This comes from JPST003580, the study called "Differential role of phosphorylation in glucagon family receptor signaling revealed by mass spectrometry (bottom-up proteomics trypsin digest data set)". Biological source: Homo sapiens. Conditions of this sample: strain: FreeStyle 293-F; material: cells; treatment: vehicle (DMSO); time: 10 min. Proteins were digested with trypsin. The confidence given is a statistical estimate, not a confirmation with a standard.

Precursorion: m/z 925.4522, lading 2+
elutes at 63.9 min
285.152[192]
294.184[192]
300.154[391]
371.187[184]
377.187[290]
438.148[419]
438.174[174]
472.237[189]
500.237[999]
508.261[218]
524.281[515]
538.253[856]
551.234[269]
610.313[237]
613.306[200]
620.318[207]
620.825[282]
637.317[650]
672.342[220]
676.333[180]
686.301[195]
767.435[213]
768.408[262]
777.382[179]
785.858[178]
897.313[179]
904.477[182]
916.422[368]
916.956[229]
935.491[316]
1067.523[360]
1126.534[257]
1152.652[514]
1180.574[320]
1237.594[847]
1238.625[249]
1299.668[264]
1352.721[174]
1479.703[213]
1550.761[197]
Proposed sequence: (cam)-LEAELGNMQGLVEDFK
How sure: 70%
Close rivals: none
Measured neutral mass: 1848.890 Da
What each peak is:
- 294.184: y2
- 300.154: b2
- 371.187: b3
- 500.237: b4
- 538.253: y4
- 637.317: y5
- 916.956: parent-NH3²⁺
- 935.491: y8
- 1180.574: y10
- 1237.594: y11
- 1479.703: y13
- 1550.761: y14